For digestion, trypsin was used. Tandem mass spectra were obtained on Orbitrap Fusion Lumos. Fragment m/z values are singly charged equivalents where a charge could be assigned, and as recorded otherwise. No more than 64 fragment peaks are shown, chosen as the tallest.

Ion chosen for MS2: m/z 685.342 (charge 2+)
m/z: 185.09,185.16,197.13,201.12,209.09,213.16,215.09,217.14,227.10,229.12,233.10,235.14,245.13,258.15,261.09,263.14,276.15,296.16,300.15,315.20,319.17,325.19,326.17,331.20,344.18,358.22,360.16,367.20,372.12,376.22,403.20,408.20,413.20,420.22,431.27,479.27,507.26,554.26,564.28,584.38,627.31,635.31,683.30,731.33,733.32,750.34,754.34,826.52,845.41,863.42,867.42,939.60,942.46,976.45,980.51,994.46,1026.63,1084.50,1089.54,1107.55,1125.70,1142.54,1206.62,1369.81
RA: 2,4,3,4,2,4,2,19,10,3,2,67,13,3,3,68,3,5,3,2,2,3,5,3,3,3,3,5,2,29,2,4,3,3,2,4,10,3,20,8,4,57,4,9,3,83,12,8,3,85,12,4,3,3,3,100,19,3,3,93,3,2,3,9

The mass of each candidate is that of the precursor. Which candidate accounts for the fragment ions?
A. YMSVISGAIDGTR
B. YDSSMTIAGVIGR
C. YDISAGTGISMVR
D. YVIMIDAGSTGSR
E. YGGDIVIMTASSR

YVIMIDAGSTGSR, choice D. Matched fragment ions of the b and y series: 1 for A, 1 for B, 1 for C, 11 for D and 2 for E.

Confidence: 99%
Fragment assignments:
- y3, 319.17
- y4, 420.22
- y6, 564.28
- y7, 635.31
- y8, 750.34
- y10, 994.46
- y11, 1107.55
- y12, 1206.62
- b2, 263.14
- b3, 376.22
- b4, 507.26
- y4-NH3, 403.20
- y8-NH3, 733.32
- y10-H2O, 976.45
- y11-H2O, 1089.54
- b2-H2O, 245.13
- b3-H2O, 358.22
- a2, 235.14
- a4, 479.27
- internal VI-CO, 185.16
- internal ID-CO, 201.12
- internal VI, 213.16
- internal ID, 229.12
- internal IDA, 300.15
- internal MID, 360.16